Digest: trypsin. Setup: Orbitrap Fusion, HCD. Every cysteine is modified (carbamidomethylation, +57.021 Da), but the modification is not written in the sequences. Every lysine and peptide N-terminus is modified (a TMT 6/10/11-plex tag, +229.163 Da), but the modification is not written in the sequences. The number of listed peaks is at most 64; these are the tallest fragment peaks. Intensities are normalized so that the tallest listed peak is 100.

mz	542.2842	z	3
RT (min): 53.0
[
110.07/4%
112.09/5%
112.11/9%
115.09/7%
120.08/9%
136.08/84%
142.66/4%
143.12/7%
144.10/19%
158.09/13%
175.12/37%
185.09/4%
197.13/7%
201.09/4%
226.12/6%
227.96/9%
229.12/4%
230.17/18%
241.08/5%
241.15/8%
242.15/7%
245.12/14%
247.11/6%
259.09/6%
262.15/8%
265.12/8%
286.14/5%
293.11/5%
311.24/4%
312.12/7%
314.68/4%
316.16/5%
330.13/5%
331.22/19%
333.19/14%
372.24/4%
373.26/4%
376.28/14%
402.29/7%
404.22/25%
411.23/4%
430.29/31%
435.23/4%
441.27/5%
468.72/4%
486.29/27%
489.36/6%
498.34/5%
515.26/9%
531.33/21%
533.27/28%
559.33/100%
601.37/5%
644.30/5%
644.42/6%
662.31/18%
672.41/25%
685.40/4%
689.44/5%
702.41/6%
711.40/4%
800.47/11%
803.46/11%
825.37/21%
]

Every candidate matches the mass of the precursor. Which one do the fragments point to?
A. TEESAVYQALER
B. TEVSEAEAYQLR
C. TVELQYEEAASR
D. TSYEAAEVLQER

Choose C, TVELQYEEAASR. Matched b and y ion counts: 2 for A, 3 for B, 12 for C and 2 for D.

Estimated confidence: 0.99
Assignments:
b(3) 559.33
imm Y 136.08
y(1) 175.12
b(2) 430.29
y(5) 533.27
y(4) 404.22
b(4) 672.41
a(3) 531.33
y(7) 825.37
b(1) 331.22
y(6) 662.31
whole tag 230.17
y(2)-NH3 245.12
y(3) 333.19
y(1)-NH3 158.09
b(5) 800.47
y(5)-H2O 515.26
y(2) 262.15
int. YE-CO 265.12
a(2) 402.29
int. LQ 242.15
int. EEA-H2O 312.12
a(4) 644.42
int. EE 259.09
y(6)-H2O 644.30
imm R-NH3 112.09
int. YE 293.11
int. EE-H2O 241.08
int. EEA 330.13
y(3)-NH3 316.16
int. VE 229.12
int. EA 201.09